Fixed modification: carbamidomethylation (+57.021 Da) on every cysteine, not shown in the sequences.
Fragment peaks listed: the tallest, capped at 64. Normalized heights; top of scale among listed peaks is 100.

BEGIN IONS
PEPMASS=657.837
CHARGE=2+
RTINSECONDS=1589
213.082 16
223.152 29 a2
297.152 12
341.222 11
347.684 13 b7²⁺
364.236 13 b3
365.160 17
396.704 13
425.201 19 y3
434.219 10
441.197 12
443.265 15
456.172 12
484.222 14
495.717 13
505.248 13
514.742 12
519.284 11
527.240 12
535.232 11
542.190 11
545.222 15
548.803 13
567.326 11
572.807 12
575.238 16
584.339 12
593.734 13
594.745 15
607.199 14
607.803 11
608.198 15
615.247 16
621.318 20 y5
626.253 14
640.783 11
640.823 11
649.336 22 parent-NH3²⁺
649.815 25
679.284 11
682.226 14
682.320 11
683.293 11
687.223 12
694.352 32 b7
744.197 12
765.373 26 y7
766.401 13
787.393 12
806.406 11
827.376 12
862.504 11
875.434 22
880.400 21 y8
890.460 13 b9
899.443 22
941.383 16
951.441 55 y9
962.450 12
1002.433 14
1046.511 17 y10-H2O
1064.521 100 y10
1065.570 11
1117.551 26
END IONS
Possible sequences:
  HILADSGPVYDK - 99%
Molecular formula: C59H91N15O19
Monoisotopic mass: 1313.6616 Da
Explained intensity: 35%
Bond coverage: 6 of 11
Stretches of unproven order: H1-I2, S6-G7, P8-V9, Y10-K12

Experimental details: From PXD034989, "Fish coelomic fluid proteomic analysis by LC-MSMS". Proteolytic enzyme: trypsin. Data were collected on timsTOF Pro.